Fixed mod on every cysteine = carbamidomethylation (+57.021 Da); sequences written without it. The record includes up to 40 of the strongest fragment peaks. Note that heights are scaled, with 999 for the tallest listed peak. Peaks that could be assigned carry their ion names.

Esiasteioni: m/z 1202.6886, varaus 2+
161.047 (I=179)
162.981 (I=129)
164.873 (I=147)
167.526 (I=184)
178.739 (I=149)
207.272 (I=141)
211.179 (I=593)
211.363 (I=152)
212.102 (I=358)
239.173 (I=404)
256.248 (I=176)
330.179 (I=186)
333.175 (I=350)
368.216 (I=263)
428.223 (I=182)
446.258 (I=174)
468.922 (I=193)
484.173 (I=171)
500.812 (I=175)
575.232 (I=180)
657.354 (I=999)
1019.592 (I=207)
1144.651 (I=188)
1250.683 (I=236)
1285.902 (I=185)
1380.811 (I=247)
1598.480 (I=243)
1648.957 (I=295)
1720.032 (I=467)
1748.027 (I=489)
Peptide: unassigned
Measured neutral mass: 2403.363 Da

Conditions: Material from Flavobacterium johnsoniae UW101 was analysed. Experimental condition: strain: UW101; material: soluble fraction; extract: SDS-PAGE gel bands, trypsin digest. Peptides were produced with trypsin as the protease. Run on Orbitrap Fusion Lumos.